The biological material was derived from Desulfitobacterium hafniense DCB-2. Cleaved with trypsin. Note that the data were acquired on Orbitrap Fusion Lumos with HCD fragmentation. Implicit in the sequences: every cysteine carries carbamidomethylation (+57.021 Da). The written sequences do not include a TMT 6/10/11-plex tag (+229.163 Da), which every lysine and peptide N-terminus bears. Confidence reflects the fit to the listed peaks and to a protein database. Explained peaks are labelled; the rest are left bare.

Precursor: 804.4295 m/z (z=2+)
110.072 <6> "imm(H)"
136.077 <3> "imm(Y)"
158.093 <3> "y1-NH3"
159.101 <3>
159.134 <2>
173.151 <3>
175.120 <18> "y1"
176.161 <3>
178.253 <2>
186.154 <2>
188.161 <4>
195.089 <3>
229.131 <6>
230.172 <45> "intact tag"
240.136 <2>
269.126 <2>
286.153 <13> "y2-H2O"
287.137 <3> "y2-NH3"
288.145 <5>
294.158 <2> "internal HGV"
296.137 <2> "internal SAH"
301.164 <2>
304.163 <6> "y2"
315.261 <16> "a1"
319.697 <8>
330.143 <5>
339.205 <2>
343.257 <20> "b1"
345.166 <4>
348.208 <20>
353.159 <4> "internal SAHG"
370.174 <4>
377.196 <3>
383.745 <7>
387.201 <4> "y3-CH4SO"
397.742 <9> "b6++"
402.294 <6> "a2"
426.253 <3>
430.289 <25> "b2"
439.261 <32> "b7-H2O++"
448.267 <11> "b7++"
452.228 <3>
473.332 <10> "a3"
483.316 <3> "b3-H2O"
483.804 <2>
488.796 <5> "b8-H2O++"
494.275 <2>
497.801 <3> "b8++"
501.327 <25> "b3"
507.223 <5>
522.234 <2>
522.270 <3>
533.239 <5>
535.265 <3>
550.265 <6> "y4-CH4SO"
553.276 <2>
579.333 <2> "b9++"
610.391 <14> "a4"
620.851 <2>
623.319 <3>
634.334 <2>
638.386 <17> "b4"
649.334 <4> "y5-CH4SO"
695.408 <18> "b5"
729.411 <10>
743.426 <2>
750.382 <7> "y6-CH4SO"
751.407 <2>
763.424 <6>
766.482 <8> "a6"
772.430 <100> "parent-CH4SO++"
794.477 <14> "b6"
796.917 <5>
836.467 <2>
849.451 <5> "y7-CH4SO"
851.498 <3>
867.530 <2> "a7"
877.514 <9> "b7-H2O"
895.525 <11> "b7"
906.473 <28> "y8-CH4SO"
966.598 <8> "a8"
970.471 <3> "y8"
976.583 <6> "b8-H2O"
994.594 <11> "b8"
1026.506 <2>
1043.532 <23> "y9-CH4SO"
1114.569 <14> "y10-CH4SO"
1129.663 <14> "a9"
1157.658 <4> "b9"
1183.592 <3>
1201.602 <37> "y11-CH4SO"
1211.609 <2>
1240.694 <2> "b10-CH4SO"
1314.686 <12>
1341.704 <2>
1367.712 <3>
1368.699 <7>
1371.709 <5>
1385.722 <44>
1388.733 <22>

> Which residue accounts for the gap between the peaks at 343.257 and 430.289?
Gap: 87.032 | Match: serine (S) | Residue mass: 87.032

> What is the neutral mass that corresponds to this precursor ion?
That works out to 1606.844 Da: (m/z − 1.00728) × 2.

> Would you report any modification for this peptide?
Yep: oxidation on M10.

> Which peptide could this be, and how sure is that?
LSAHGVTVYM(ox)ER
Assignment confidence: 99%

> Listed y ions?
y1, y2 and y8.

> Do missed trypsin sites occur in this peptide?
Missed cleavages: none.

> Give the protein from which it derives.
LUD domain-containing protein (Dhaf_3084, B8G046), residues 64 to 75.